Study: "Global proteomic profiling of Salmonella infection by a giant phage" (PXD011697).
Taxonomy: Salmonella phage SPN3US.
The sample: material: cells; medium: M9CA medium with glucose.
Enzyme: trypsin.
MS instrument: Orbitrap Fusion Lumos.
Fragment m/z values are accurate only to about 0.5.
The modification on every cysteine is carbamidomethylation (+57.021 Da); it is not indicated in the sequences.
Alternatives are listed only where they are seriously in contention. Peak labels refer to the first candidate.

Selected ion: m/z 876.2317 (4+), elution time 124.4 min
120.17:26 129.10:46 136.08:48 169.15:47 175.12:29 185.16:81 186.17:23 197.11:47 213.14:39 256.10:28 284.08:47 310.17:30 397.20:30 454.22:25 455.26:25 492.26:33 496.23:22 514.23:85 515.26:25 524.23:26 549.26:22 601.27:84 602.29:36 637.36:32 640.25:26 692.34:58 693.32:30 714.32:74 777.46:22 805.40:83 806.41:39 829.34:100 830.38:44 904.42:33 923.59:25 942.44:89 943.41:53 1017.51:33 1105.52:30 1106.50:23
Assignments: 136.08 (imm. Y) | 175.12 (y1) | 185.16 (a2) | 213.14 (b2) | 310.17 (b3) | 496.23 (y4-H2O) | 514.23 (y4) | 515.26 (y4 isotope) | 601.27 (y5) | 602.29 (y5 isotope) | 714.32 (y6) | 829.34 (y7) | 830.38 (y7 isotope) | 923.59 (y17^2+) | 942.44 (y8) | 943.41 (y8 isotope) | 1105.52 (y9) | 1106.50 (y9 isotope)
Matches:
1) VIPAPLLGEIPWLGISPSQAATGQYLDLSPLER, 90%
Modified residues: none
Calculated monoisotopic mass: 3500.8919 Da
Precursor error: +1.7 ppm
Explained intensity: 54%
Bond coverage: 10 of 32
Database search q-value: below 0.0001
Neutral mass: 3500.898 Da
Residues the ladder does not order: V1-I2, A4-S16, P17-Q24, P30-E32